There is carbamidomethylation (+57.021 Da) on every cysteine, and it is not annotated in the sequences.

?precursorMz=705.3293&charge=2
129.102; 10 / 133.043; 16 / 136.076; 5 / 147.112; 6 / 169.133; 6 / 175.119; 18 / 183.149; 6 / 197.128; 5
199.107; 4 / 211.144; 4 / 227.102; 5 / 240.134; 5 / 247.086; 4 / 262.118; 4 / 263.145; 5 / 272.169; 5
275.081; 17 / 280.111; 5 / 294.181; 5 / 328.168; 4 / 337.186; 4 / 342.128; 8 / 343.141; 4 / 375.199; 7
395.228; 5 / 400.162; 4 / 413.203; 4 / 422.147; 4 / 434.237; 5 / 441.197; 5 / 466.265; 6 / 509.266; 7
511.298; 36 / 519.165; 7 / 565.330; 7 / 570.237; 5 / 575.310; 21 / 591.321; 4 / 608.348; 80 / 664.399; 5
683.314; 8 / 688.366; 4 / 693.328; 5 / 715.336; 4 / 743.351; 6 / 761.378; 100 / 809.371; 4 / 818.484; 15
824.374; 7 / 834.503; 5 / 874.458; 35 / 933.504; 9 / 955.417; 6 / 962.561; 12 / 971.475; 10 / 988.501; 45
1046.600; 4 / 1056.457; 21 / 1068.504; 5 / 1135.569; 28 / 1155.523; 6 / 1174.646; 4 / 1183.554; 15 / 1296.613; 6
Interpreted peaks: 175.119 -> y1, 375.199 -> y3, 575.310 -> y5, 761.378 -> y7, 874.458 -> y8, 988.501 -> y9, 1135.569 -> y10, 275.081 -> b3, 422.147 -> b4, 971.475 -> y9-NH3, 519.165 -> b5-NH3, 247.086 -> a3, 262.118 -> internal FN, 133.043 -> immonium C(cam)
Candidate peptides: {"GGCFNLGESLAER": "99%"}
Precursor mass error: +2.5 ppm
Share of listed intensity explained: 43%
Bond coverage: 7 of 12
From protein: Uncharacterized protein (g.23206, A0A1B6GWR3)
Observed mass: 1408.644 Da
Order taken from the database: G1-C3, G7-E8, S9-L10, A11-E12
Probably co-isolated: LPEDVEKEQLDLPPPAAPR, charge 3, m/z 705.38; its peaks: 211.144 -> b2, 272.169 -> y2, 511.298 -> y5, 608.348 -> y6, 818.484 -> y8, 1046.600 -> y10, 1174.646 -> y11

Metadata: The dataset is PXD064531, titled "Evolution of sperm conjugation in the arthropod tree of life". Recorded for this sample: organism: Cuerna striata; material: spermatostyles (pooled from several males); extract: SDS-PAGE gel slice, in-gel tryptic digest; fraction: gel slice 2. The digestion used trypsin. For these measurements the instrument was Orbitrap Fusion Lumos.